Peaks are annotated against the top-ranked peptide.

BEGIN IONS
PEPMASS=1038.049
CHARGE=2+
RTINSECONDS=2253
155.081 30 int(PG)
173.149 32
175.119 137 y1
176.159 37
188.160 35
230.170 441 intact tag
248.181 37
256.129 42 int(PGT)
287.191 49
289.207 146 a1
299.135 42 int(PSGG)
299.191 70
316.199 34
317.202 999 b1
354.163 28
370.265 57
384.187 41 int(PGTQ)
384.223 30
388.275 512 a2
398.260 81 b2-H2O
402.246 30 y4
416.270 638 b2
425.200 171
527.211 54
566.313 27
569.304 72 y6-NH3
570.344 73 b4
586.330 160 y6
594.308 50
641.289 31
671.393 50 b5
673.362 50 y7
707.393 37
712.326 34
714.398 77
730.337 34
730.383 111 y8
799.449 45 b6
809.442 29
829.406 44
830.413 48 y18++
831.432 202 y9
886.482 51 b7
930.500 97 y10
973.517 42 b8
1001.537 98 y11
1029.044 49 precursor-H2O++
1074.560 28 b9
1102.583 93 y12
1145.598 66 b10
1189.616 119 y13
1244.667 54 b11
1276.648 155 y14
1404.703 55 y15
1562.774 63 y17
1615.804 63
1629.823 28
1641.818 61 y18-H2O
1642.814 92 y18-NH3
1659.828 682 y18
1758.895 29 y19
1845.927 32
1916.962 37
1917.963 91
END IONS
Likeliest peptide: (tmt)-SVPGTQSSTAVTGSPSGGIR [99%]
Formula: C83[13C]4H148N25[15N]O32 | Backbone bonds with an ion: 16 of 19 | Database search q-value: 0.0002 | Precursor neutral mass: 2074.083 Da | Stretches of unproven order: P15-S16, G17-I19

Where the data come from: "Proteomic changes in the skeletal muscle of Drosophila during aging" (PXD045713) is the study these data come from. This sample is of Drosophila melanogaster origin. Sample details: run type: fraction series; strain: w1118; material: thorax (skeletal muscle), male; mixed conditions: age 1 week and 8 weeks; fraction: 15. For digestion, trypsin was used. Mass spectrometer Orbitrap Fusion, fragmentation HCD.